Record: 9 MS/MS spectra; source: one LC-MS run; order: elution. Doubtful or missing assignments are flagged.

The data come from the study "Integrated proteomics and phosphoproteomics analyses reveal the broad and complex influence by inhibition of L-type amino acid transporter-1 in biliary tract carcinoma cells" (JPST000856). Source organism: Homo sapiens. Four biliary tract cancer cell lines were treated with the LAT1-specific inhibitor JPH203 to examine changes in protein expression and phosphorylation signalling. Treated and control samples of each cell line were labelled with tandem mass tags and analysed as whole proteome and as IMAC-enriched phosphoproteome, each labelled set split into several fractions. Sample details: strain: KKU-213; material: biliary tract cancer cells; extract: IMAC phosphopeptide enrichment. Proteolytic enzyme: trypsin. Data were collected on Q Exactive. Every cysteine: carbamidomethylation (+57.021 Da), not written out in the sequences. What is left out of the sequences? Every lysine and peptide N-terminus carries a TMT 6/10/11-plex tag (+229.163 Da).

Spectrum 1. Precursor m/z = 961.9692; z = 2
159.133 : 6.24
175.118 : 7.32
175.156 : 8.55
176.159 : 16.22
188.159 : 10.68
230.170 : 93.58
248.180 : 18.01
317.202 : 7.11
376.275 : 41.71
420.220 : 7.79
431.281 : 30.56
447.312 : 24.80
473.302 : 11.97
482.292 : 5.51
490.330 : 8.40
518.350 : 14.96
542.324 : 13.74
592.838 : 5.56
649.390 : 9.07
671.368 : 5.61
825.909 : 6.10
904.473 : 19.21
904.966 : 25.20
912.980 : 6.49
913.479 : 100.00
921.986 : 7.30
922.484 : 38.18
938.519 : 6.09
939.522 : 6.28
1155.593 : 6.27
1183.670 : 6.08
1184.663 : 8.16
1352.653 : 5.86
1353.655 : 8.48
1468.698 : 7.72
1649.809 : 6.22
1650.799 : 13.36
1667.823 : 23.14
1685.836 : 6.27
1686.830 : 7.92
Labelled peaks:
* 376.275 = y1 +K
* 447.312 = y2 +A
* 518.350 = y3 +A
* 649.390 = y4 +M
* 938.519 = y7 +TST
* 317.202 = b1 +S
* 473.302 = b2 +R
* 1352.653 = y11-H3PO4
* 542.324 = b3-H3PO4
* 671.368 = b4-H3PO4
* 912.980 = precursor-H3PO4^2+
* 230.170 = intact tag
* 939.522 = y7 iso1
* 1353.655 = y11-H3PO4 iso1
Putative IDs: {"SRS(+79.97)ESETSTMAAK": "75%", "SRSES(+79.97)ETSTMAAK": "20%"}

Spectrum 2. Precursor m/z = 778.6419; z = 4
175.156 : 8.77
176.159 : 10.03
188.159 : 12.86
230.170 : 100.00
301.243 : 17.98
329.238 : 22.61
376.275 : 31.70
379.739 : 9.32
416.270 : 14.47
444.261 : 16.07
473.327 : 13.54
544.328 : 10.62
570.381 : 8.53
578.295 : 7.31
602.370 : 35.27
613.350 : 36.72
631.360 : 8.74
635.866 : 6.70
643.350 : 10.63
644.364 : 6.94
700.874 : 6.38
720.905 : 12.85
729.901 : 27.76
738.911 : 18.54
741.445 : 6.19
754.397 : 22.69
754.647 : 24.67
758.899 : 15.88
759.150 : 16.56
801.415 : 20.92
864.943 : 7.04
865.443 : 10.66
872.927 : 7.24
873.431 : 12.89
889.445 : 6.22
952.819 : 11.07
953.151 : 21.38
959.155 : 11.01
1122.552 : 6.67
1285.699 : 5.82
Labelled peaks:
* 376.275 = y1 +K
* 602.370 = y3 +PE
* 379.739 = y4^2+ +R
* 444.261 = y5^2+ +E
* 1285.699 = y9
* 643.350 = y9^2+
* 872.927 = y13^2+
* 329.238 = b1 +V
* 416.270 = b2 +S
* 544.328 = b3 +Q
* 631.360 = b4 +S
* 741.445 = y4-NH3
* 613.350 = b4-H2O
* 864.943 = b12-H3PO4^2+
* 301.243 = a1
* 230.170 = intact tag
* 865.443 = b12-H3PO4^2+ iso1
* 873.431 = y13^2+ iso1
Putative IDs: {"VSQSPS(+79.97)KDSEENPATEERPEK": "40%", "VSQSPSKDS(+79.97)EENPATEERPEK": "35%", "VSQS(+79.97)PSKDSEENPATEERPEK": "25%"}

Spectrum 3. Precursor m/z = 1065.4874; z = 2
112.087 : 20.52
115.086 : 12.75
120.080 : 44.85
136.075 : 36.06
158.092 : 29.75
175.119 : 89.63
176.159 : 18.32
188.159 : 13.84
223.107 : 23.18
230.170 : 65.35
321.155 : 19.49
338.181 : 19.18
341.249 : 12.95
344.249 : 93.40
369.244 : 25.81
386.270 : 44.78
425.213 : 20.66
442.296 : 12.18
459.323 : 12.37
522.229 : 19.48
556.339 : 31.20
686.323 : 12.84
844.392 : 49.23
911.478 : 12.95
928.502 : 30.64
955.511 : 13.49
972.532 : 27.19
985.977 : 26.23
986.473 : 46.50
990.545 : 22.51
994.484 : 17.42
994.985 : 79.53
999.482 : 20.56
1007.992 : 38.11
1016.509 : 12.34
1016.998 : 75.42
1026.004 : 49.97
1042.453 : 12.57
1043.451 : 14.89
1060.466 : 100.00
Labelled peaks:
* 175.119 = y1 +R
* 338.181 = y2 +Y
* 425.213 = y3 +S
* 686.323 = y5 +FN
* 844.392 = y7 +GT
* 1060.466 = y9 +SE
* 386.270 = b1 +R
* 158.092 = y1-NH3
* 321.155 = y2-NH3
* 522.229 = y4-NH3
* 1042.453 = y9-H2O
* 556.339 = b3-H3PO4
* 972.532 = b7-H3PO4
* 459.323 = a2
* 112.087 = Imm-R-NH3
* 120.080 = Imm-F
* 136.075 = Imm-Y
* 230.170 = intact tag
* 1043.451 = y9-H2O iso1
Putative IDs: {"RTS(+79.97)STLDSEGTFNSYR": "50%", "RTSS(+79.97)TLDSEGTFNSYR": "15%", "RTSST(+79.97)LDSEGTFNSYR": "15%", "RT(+79.97)SSTLDSEGTFNSYR": "15%"}

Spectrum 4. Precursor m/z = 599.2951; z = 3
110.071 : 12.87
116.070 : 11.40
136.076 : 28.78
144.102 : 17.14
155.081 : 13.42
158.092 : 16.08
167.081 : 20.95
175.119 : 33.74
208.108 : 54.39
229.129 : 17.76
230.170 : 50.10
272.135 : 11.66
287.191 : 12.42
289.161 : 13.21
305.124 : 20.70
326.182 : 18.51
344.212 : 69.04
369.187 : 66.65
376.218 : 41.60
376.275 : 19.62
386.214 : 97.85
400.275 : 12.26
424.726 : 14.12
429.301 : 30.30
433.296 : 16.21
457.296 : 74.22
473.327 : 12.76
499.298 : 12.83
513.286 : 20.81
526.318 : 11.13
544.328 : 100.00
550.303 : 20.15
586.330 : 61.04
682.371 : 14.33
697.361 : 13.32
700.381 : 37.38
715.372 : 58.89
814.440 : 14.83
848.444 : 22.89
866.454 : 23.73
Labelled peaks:
* 175.119 = y1 +R
* 289.161 = y3 +GG
* 386.214 = y4 +P
* 499.298 = y5 +L
* 586.330 = y6 +S
* 715.372 = y7 +E
* 814.440 = y8 +V
* 344.212 = b1 +N
* 457.296 = b2 +I
* 544.328 = b3 +S
* 158.092 = y1-NH3
* 272.135 = y3-NH3
* 369.187 = y4-NH3
* 697.361 = y7-H2O
* 526.318 = b3-H2O
* 700.381 = b5-H3PO4
* 429.301 = a2
* 155.081 = PG internal
* 230.170 = intact tag
Putative IDs: {"NISSS(+79.97)PSVESLPGGR": "70%", "NISS(+79.97)SPSVESLPGGR": "25%"}

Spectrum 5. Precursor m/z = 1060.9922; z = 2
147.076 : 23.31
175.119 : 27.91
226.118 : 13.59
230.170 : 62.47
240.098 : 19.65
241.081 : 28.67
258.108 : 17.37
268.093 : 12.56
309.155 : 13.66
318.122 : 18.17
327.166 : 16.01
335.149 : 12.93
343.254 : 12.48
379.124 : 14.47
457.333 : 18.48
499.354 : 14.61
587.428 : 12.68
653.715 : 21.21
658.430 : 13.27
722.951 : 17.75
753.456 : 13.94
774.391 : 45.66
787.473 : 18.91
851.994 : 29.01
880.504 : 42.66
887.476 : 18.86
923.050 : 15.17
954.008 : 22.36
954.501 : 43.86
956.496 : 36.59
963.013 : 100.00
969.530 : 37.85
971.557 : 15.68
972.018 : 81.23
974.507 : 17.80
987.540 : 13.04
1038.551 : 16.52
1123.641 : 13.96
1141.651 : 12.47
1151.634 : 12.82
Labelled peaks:
* 175.119 = y1 +R
* 335.149 = y2 +C
* 774.391 = y6
* 887.476 = y7 +L
* 343.254 = b1 +L
* 499.354 = b2 +R
* 318.122 = y2-NH3
* 956.496 = y8-H3PO4
* 753.456 = b5-H3PO4
* 969.530 = b7-H3PO4
* 309.155 = PQT-H2O internal
* 327.166 = PQT internal
* 230.170 = intact tag
Putative IDs: {"LRGQS(+79.97)TDS(+79.97)LPQTICR": "85%", "LRGQST(+79.97)DS(+79.97)LPQTICR": "15%"}

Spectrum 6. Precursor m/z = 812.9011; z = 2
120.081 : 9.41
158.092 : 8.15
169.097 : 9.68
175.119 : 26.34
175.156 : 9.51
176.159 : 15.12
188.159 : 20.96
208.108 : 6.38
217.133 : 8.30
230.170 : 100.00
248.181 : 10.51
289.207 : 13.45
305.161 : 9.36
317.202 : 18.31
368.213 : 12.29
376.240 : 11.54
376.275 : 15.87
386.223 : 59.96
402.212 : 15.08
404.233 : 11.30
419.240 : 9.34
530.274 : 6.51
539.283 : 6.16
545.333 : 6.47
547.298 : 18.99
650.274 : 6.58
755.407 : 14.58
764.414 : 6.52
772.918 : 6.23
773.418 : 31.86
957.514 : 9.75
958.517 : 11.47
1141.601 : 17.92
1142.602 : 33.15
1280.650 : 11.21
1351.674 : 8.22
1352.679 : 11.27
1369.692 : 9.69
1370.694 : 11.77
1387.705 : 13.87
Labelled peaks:
* 175.119 = y1 +R
* 419.240 = y3 +PF
* 547.298 = y4 +Q
* 957.514 = y8
* 1141.601 = y10 +PS
* 317.202 = b1 +S
* 158.092 = y1-NH3
* 305.161 = y2-NH3
* 402.212 = y3-NH3
* 530.274 = y4-NH3
* 386.223 = b2-H3PO4
* 650.274 = b4-H2O
* 289.207 = a1
* 539.283 = PALEQ internal
* 120.081 = Imm-F
* 230.170 = intact tag
* 958.517 = y8 iso1
Putative IDs: {"SS(+79.97)PSPALEQPFR": "95%"}

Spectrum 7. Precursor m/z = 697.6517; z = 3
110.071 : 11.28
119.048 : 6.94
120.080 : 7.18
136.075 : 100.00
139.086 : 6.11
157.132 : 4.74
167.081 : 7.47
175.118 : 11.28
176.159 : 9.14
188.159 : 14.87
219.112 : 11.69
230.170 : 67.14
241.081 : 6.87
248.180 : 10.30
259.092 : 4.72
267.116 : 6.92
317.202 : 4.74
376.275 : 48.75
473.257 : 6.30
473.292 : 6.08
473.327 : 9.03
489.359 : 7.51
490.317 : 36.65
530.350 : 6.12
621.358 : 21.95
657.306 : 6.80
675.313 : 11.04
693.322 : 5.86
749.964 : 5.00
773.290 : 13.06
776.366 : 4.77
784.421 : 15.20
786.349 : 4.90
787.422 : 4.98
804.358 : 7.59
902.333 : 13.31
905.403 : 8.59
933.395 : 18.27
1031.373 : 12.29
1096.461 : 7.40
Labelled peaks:
* 376.275 = y1 +K
* 490.317 = y2 +N
* 621.358 = y3 +M
* 784.421 = y4 +Y
* 317.202 = b1 +S
* 773.290 = b5
* 902.333 = b6 +E
* 1031.373 = b7 +E
* 473.292 = y2-NH3
* 473.257 = b3-H3PO4
* 675.313 = b5-H3PO4
* 804.358 = b6-H3PO4
* 933.395 = b7-H3PO4
* 1096.461 = b8-H3PO4
* 241.081 = EE-H2O internal
* 259.092 = EE internal
* 136.075 = Imm-Y
* 230.170 = intact tag
Putative IDs: {"SSS(+79.97)SDEEYIYMNK": "45%", "SS(+79.97)SSDEEYIYMNK": "40%", "SSSS(+79.97)DEEYIYMNK": "10%"}

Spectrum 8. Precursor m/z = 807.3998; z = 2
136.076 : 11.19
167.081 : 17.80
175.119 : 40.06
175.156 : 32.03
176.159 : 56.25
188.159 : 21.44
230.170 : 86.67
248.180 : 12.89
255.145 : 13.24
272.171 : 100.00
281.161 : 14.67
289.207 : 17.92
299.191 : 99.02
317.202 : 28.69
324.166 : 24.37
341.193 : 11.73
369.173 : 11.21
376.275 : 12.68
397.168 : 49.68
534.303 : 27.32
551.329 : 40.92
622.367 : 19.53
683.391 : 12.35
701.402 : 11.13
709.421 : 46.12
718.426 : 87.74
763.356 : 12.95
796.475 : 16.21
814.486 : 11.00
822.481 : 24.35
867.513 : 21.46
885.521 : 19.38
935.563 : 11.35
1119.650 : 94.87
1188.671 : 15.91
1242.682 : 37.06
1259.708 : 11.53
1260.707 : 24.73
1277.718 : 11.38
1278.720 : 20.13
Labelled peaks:
* 175.119 = y1 +R
* 272.171 = y2 +P
* 397.168 = b1 +S(+79.97)
* 255.145 = y2-NH3
* 341.193 = y3-H3PO4
* 551.329 = y5-H3PO4
* 622.367 = y6-H3PO4
* 822.481 = y8-H3PO4
* 935.563 = y9-H3PO4
* 1119.650 = y11-H3PO4
* 683.391 = b5-H3PO4
* 763.356 = b5-H2O
* 796.475 = b6-H3PO4
* 867.513 = b7-H3PO4
* 369.173 = a1
* 230.170 = intact tag
Putative IDs: {"S(+79.97)PSLSLAPLS(+79.97)PR": "99%"}

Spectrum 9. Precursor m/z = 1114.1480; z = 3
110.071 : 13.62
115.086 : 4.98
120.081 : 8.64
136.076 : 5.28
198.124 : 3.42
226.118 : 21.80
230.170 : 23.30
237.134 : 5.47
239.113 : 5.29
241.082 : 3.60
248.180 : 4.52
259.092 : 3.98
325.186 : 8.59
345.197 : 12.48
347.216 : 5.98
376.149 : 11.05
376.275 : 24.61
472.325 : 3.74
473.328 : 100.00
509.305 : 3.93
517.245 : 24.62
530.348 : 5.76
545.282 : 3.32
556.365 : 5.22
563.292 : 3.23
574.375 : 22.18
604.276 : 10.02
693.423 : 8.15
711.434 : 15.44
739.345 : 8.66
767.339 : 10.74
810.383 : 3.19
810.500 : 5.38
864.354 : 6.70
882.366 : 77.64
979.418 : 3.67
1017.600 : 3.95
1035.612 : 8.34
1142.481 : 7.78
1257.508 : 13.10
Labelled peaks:
* 376.275 = y1 +K
* 473.328 = y2 +P
* 574.375 = y3 +T
* 711.434 = y4 +H
* 810.500 = y5 +V
* 1035.612 = y7 +PQ
* 345.197 = b1 +D
* 517.245 = b3 +GD
* 604.276 = b4 +S
* 767.339 = b5 +Y
* 882.366 = b6 +D
* 979.418 = b7 +P
* 1142.481 = b8 +Y
* 1257.508 = b9 +D
* 556.365 = y3-H2O
* 693.423 = y4-H2O
* 347.216 = y4-H2O^2+
* 1017.600 = y7-H2O
* 509.305 = y7-H2O^2+
* 864.354 = b6-H2O
* 739.345 = a5
* 198.124 = PQ-CO internal
* 226.118 = PQ internal
* 237.134 = VH internal
* 239.113 = HT internal
* 241.082 = EE-H2O internal
* 259.092 = EE internal
* 325.186 = PQV internal
* 376.149 = YDP internal
* 563.292 = PQVHT internal
* 110.071 = Imm-H
* 120.081 = Imm-F
* 136.076 = Imm-Y
* 230.170 = intact tag
Putative IDs: {"DGDSYDPYDFS(+79.97)DTEEEMPQVHTPK": "55%", "DGDSYDPYDFSDT(+79.97)EEEMPQVHTPK": "45%"}